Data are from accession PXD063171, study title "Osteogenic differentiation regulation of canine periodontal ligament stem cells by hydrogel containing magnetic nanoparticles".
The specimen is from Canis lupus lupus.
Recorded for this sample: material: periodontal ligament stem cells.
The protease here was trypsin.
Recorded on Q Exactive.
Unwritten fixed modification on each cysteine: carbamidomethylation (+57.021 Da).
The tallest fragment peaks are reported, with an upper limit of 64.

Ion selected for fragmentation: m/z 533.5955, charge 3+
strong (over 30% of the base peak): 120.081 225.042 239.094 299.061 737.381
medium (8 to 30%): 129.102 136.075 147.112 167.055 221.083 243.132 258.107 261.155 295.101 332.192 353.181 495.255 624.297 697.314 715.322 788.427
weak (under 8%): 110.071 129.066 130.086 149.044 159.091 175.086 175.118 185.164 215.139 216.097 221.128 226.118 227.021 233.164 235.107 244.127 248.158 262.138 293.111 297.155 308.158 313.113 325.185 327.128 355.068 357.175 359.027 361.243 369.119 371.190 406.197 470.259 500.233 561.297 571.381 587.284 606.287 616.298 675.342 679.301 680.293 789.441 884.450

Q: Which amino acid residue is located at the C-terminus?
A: K, that is, lysine.

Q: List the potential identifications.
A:
1. EQLENTFLEYANK, probability 0.99

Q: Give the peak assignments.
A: y_1 147.112, y_2 261.155, y_3 332.192, y_4 495.255, y_5 624.297, y_6 737.381, y_7 884.450, b_2 258.107, b_3 371.190, b_4 500.233, b_6 715.322, y_1-H2O 129.102, y_1-NH3 130.086, y_2-NH3 244.127, y_5-H2O 606.287, b_3-H2O 353.181, b_6-H2O 697.314, internal-LE-CO 215.139, internal-NT 216.097, internal-YA 235.107, internal-LE 243.132, internal-EY 293.111, internal-LEN 357.175, internal-LEY 406.197, F immonium 120.081, Y immonium 136.075

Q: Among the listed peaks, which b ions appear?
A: b2, b3, b4 and b6.

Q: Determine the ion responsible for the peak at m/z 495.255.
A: The ion y_4 gives the peak at m/z 495.255; it corresponds to the last 4 residues (YANK), charge 1+.

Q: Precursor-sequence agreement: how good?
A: Theory gives m/z 533.5947; the error is then +1.4 ppm.